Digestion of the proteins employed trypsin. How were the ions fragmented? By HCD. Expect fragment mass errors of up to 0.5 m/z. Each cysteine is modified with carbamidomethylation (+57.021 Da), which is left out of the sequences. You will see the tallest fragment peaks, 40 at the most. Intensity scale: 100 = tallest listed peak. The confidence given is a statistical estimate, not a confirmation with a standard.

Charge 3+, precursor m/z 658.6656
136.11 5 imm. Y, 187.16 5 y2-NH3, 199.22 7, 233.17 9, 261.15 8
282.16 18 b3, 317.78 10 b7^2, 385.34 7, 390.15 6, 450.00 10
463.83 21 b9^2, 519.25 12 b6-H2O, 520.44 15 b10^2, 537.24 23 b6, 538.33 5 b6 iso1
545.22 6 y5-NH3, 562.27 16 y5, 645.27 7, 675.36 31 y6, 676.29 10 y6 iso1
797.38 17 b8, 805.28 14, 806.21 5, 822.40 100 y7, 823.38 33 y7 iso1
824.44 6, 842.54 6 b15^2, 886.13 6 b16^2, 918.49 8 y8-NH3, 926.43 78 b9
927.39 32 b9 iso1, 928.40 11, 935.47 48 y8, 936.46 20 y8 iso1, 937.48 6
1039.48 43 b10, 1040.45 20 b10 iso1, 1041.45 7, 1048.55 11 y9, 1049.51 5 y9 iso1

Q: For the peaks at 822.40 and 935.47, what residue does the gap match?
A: The gap comes to 113.07. The residue that fits is leucine or isoleucine (L/I), residue mass 113.08.

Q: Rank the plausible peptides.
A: SGHPASPYEIIFLRDSQG
P(correct): 0.99

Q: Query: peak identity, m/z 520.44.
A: The peak at m/z 520.44 is b10^2: the first 10 residues (SGHPASPYEI), charge 2+.